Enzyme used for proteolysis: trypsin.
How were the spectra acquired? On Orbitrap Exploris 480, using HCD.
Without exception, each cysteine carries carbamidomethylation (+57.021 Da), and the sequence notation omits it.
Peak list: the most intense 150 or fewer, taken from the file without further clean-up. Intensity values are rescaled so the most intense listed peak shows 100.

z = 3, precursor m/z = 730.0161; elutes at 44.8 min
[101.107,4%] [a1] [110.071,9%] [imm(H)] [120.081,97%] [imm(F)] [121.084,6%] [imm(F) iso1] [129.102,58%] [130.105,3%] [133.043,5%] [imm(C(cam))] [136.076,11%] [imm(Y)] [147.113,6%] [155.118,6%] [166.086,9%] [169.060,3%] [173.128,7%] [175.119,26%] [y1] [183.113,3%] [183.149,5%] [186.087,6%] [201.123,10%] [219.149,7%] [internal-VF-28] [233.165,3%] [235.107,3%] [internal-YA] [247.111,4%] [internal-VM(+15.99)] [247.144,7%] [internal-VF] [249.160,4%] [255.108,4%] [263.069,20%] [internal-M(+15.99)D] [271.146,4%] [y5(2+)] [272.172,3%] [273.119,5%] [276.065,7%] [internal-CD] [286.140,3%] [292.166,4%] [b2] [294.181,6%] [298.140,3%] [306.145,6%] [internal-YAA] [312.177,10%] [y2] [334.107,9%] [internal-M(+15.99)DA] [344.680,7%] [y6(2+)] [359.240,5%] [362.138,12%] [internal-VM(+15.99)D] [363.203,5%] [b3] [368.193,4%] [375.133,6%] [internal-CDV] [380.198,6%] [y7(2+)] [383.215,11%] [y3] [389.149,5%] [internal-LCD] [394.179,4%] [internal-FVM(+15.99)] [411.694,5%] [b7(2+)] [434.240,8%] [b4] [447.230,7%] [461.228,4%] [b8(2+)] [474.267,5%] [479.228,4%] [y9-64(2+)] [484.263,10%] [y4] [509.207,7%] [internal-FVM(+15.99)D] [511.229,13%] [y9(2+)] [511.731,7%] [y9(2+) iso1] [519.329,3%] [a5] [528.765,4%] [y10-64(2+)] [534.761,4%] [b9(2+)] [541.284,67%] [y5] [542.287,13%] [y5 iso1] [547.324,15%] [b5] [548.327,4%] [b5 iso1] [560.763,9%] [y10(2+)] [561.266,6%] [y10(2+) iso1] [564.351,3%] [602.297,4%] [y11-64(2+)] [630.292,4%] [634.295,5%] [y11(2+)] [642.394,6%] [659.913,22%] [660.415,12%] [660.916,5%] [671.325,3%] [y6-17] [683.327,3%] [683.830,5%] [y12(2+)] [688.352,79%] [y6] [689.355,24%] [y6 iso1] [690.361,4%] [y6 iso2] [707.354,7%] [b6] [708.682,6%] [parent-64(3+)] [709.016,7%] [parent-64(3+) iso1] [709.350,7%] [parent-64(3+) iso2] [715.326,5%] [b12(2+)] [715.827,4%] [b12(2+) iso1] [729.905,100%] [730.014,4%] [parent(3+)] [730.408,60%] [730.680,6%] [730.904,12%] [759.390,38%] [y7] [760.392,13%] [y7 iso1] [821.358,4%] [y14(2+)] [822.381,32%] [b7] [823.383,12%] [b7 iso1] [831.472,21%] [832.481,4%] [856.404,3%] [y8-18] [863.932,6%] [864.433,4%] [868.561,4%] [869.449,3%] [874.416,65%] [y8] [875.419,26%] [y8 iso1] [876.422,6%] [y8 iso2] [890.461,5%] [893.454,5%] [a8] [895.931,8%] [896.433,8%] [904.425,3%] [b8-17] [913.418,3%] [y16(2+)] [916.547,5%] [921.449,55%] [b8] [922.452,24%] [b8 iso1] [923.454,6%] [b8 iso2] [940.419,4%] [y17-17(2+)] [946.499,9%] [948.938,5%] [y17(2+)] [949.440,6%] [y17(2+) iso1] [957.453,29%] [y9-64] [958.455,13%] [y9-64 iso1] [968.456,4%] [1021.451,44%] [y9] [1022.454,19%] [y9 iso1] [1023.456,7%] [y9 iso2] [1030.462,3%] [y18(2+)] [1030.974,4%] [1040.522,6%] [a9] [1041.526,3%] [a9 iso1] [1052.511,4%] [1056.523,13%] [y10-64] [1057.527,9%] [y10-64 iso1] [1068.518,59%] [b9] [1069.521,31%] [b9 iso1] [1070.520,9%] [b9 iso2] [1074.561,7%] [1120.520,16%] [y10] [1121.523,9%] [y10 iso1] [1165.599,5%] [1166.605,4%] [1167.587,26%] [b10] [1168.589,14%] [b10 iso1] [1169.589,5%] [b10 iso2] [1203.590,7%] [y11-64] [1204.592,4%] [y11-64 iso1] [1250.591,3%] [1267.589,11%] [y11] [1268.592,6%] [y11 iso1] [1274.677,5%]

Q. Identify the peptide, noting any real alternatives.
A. KYAALCDVFVM(+15.99)DAFGTAHR
Probability: 99%
Alternative assignments: none

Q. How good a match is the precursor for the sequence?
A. The theoretical m/z is 730.0153, which gives an error of +1.1 ppm.

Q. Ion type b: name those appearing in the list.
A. b2, b3, b4, b5, b6, b7, b8, b9, b10 and b12.